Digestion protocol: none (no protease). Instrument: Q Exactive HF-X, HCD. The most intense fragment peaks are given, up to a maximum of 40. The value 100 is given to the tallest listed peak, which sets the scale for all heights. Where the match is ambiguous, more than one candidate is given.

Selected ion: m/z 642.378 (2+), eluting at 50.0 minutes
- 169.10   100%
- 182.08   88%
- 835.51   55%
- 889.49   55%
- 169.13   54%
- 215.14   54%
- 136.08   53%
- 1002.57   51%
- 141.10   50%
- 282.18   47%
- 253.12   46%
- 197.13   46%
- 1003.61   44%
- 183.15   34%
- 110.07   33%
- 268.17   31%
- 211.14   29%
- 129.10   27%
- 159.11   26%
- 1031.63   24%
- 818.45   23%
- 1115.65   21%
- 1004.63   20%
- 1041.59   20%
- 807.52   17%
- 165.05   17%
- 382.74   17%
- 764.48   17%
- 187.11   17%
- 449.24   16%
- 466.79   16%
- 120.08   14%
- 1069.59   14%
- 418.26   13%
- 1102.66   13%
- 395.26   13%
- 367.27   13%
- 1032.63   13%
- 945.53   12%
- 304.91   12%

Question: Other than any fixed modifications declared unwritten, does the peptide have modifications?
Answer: No, nothing to report.

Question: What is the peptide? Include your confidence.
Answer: APIIAARAAPVAY
How sure: confident

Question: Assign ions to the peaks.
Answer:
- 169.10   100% b2
- 182.08   88% y1
- 835.51   55% b9
- 889.49   55% y9
- 169.13   54% int(PV-CO)
- 215.14   54% ?
- 136.08   53% Y immonium
- 1002.57   51% y10
- 141.10   50% a2
- 282.18   47% b3
- 253.12   46% y2
- 197.13   46% int(PV)
- 1003.61   44% ?
- 183.15   34% int(PI-CO)
- 110.07   33% ?
- 268.17   31% int(APV)
- 211.14   29% int(PI)
- 129.10   27% ?
- 159.11   26% ?
- 1031.63   24% b11
- 818.45   23% y8
- 1115.65   21% y11
- 1004.63   20% ?
- 1041.59   20% ?
- 807.52   17% a9
- 165.05   17% ?
- 382.74   17% b8^2
- 764.48   17% b8
- 187.11   17% ?
- 449.24   16% y4
- 466.79   16% b10^2
- 120.08   14% ?
- 1069.59   14% ?
- 418.26   13% b9^2
- 1102.66   13% b12
- 395.26   13% b4
- 367.27   13% a4
- 1032.63   13% ?
- 945.53   12% ?
- 304.91   12% ?

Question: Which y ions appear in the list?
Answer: y1, y2, y4, y8, y9, y10 and y11.